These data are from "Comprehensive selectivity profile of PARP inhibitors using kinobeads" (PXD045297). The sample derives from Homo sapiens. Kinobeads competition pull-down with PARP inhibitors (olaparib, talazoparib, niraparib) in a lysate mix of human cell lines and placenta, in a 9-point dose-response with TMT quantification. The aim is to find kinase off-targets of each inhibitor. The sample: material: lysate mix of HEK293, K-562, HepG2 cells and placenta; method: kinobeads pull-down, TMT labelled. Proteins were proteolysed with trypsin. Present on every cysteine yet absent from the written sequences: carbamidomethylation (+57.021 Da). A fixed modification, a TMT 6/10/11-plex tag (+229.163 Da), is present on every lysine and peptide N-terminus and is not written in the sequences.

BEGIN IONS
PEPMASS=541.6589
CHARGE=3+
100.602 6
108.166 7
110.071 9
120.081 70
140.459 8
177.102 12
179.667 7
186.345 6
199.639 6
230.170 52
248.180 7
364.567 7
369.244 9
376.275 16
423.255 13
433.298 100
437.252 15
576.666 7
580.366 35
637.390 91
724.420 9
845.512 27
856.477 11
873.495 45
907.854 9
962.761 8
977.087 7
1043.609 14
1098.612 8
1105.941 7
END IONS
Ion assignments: 376.275: y1; 433.298: y2; 580.366: y3; 637.390: y4; 873.495: b6; 437.252: b6(2+); 1043.609: b8; 856.477: b6-NH3; 120.081: imm F; 230.170: cleaved tag
Putative IDs: {"RASLSEIGFGK": 0.99}
Formula: C67[13C]8H125N17[15N]2O20; Explained intensity: 71%; Cleavages seen: 5 of 10; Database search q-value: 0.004; Protein: Cyclin-dependent kinase 17 (CDK17, Q00537); Protein's organism: Homo sapiens; Neutral mass: 1621.955 Da; Order not fixed by the main ion series: R1-E6